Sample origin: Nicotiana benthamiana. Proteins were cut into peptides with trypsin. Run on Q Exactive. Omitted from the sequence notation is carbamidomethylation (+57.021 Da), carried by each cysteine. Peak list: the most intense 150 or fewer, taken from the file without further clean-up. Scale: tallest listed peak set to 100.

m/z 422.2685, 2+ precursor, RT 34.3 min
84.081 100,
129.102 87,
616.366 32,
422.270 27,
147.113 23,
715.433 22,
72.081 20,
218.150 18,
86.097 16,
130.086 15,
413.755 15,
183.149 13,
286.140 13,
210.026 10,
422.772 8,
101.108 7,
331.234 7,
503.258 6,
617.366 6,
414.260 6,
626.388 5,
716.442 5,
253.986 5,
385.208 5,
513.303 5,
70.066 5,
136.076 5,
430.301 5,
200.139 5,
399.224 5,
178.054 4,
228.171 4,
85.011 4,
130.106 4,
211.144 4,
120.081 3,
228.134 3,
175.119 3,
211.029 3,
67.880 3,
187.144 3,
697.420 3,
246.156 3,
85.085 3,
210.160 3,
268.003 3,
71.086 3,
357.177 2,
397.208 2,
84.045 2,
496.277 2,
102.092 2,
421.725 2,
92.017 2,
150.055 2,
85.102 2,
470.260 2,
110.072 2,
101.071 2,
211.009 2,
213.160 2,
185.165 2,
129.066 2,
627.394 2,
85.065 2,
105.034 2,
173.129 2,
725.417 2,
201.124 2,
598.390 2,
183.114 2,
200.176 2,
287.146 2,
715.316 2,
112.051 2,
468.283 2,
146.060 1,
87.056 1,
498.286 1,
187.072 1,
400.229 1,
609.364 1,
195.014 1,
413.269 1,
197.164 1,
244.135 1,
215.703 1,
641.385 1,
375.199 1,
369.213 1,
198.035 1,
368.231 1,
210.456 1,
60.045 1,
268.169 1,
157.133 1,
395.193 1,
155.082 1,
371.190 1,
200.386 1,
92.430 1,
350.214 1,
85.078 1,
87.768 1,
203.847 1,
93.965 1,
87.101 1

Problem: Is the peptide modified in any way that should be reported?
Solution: Negative.

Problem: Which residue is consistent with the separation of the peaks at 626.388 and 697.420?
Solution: Spacing 71.032 -> alanine (A), residue mass 71.037.

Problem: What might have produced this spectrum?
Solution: KVGEVIAK - confident, 99%

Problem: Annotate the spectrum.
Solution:
147.113,y1
218.150,y2
331.234,y3
430.301,y4
616.366,y6
715.433,y7
228.171,b2
513.303,b5
626.388,b6
697.420,b7
129.102,y1-H2O
130.086,y1-NH3
200.139,y2-H2O
201.124,y2-NH3
210.160,b2-H2O
211.144,b2-NH3
268.169,b3-NH3
397.208,b4-NH3
496.277,b5-NH3
609.364,b6-NH3
101.108,a1
200.176,a2
598.390,a6
413.755,p-NH3^2+
422.270,p^2+
286.140,int VGE
385.208,int VGEV
399.224,int GEVI
72.081,immonium V
84.045,immonium E-H2O
84.081,immonium K-NH3
86.097,immonium L/I
87.101,immonium L/I 13C
130.106,y1-H2O 13C
287.146,int VGE 13C
400.229,int GEVI 13C
414.260,p-NH3^2+ 13C
422.772,p^2+ 13C
617.366,y6 13C
627.394,b6 13C
716.442,y7 13C

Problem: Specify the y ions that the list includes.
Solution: y1, y2, y3, y4, y6 and y7.